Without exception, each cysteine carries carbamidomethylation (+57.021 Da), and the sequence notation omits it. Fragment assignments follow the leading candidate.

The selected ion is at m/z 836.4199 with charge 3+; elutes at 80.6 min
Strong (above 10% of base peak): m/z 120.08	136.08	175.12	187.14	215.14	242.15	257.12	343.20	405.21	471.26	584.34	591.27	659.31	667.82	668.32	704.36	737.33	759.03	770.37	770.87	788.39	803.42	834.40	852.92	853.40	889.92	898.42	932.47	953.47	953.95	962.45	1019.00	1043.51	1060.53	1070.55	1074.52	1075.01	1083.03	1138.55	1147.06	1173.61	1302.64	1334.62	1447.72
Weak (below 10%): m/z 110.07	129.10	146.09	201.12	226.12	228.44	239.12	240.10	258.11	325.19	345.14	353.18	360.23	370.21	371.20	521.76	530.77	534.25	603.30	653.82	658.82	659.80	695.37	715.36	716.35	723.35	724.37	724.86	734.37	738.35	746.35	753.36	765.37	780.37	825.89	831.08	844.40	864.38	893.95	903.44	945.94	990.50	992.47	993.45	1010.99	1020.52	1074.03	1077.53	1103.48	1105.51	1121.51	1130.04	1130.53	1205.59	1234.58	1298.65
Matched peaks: -
Candidate peptides: no confident match
Neutral mass: 2506.238 Da

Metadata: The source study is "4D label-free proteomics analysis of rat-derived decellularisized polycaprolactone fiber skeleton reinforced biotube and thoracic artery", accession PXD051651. Sample from Rattus norvegicus. Sample conditions: material: decellularized polycaprolactone fiber reinforced biotube. enzyme=trypsin. Instrument: Orbitrap Fusion; fragmentation: HCD.